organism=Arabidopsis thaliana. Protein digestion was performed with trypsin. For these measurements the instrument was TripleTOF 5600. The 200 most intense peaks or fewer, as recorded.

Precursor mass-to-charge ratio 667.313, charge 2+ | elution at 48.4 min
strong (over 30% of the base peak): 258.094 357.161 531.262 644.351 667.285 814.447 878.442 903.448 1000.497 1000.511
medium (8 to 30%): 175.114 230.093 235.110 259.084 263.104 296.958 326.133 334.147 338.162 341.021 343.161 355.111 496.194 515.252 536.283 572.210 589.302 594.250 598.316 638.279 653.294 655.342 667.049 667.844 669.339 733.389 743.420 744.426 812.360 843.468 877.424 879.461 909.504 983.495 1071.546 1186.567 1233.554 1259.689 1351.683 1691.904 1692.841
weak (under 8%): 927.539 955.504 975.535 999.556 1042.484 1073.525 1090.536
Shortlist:
- FDAPC[Carbamidomethyl]VLQNNR (confident, 99%)
Matched intensity: 34%
Bonds covered: 7 of 10
Precursor neutral mass: 1332.611 Da
Fragment matches: 235.110 [a2]; 263.104 [b2]; 357.161 [int(PC[Carbamidomethyl]V)]; 531.262 [y4]; 644.351 [y5]; 743.420 [y6]; 903.448 [y7]; 1000.497 [y8]; 1071.546 [y9]; 1186.567 [y10]